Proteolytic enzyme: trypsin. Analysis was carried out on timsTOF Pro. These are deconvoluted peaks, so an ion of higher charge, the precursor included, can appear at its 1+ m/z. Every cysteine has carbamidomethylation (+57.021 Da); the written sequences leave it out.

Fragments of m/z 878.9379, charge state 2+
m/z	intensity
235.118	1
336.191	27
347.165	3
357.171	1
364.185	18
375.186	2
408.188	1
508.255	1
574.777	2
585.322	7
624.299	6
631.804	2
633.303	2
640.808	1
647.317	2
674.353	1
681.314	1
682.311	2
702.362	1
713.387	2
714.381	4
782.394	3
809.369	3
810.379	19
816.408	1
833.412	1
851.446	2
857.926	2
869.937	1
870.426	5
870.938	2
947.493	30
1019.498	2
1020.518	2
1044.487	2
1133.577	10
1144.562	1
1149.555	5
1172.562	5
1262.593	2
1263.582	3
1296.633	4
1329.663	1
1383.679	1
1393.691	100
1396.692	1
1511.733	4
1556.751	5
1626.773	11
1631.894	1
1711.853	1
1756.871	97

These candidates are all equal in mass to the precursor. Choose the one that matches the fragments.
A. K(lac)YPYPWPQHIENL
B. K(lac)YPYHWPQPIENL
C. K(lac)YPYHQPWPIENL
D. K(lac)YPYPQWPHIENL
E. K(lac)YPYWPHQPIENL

Candidate E.

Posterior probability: 0.90
Peaks accounted for: 235.12 is internal PH; 336.19 is a2; 347.17 is b2-NH3; 357.17 is y3-H2O; 364.19 is b2; 375.19 is y3; 585.32 is y5; 624.30 is b4; 681.31 is internal PYWPH; 713.39 is y6; 809.37 is internal PYWPHQ; 810.38 is b5; 833.41 is y7-NH3; 869.94 is p-H2O++; 870.43 is p-NH3++; 947.49 is y8; 1044.49 is b7; 1133.58 is y9; 1144.56 is a8; 1172.56 is b8; 1296.63 is y10; 1393.69 is y11; 1511.73 is b11; 1556.75 is y12; 1756.87 is p